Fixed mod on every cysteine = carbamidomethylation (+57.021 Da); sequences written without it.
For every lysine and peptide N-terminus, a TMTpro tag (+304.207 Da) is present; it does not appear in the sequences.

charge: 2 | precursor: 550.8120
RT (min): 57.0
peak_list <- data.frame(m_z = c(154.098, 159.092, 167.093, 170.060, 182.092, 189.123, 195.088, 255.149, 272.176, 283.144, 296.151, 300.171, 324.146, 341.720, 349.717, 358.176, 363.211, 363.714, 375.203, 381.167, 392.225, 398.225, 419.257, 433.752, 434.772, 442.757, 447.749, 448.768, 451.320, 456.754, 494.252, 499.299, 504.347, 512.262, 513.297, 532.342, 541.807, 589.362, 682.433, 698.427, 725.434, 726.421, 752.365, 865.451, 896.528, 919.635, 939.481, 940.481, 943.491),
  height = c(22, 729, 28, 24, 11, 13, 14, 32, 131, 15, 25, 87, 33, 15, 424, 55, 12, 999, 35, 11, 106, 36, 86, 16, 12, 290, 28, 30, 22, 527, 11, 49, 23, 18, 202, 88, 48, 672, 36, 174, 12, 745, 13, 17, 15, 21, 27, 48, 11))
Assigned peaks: y2 +LG at 189.123; y3 +W at 375.203; y4 +H at 512.262; b1 +N at 419.257; b2 +L at 532.342; b3 +G at 589.362; b4 +H at 726.421; b4²⁺ at 363.714; b5²⁺ +W at 456.754; b6²⁺ +L at 513.297; y4-H2O at 494.252; b5-H2O²⁺ at 447.749; a2 at 504.347; a4 at 698.427; precursor-H2O²⁺ at 541.807; internal-GH-CO at 167.093; internal-GH at 195.088; internal-WL-CO at 272.176; internal-HW-CO at 296.151; internal-WL at 300.171; internal-HW at 324.146; internal-GHW at 381.167; immonium W at 159.092
Best candidate: NLGHWLG
Confidence: 99%
Could also be: none close
Modifications: only the fixed ones
Precursor mass error: -0.4 ppm
Intensity explained: 78%
From protein: CCR4-NOT transcription complex subunit 1 (Cnot1, Q6ZQ08)

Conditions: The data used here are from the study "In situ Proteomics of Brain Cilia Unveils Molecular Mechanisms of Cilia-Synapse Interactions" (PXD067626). Species of origin: Mus musculus. Digestion protease: trypsin. Fragmentation was done with HCD.